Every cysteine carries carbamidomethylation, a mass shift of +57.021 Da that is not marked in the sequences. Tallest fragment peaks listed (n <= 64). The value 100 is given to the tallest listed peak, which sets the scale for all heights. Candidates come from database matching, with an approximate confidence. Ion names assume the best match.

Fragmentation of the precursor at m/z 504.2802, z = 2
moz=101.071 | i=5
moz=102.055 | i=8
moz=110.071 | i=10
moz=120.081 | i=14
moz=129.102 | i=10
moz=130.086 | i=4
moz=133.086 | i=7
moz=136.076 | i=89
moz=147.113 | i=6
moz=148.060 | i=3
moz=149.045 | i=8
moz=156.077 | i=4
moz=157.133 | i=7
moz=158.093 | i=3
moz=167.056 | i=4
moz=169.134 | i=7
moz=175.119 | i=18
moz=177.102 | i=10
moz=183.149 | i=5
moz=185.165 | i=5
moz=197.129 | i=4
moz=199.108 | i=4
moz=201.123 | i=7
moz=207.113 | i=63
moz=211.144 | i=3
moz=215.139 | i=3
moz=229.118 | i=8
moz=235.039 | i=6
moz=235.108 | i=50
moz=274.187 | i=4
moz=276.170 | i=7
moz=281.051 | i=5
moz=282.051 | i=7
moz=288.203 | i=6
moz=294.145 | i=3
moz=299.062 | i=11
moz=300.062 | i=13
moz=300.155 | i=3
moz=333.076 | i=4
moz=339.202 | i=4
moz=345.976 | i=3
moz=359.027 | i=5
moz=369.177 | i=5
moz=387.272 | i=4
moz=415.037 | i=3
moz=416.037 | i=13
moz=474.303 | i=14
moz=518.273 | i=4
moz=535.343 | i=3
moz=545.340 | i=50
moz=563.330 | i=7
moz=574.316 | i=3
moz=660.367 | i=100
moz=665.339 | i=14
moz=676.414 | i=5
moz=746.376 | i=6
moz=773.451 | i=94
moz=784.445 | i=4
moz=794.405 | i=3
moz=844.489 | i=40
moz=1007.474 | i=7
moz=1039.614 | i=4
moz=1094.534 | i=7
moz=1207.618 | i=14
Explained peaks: 660.367: y6, 773.451: y7, 136.076: Y immonium, 207.113: a2, 545.340: y5, 235.108: b2, 844.489: y8, 175.119: y1, 474.303: y4, 229.118: internal ID, 201.123: internal SI, 387.272: y3, 274.187: y2, 300.155: internal AID, 158.093: y1-NH3
Ranking:
* YAIDASIVR: 0.99
Modified residues: none; Chemical formula: C45H74N12O14; Calculated monoisotopic mass: 1006.5447 Da; Precursor mass error: +1.1 ppm; Backbone bonds with an ion: 8 of 8; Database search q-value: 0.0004; Measured neutral mass: 1006.546 Da

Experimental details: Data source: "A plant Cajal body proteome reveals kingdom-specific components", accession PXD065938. Material from Nicotiana benthamiana was analysed. The enzyme used for digestion was trypsin. Fragment peaks have been charge-reduced to 1+ wherever their charge could be determined.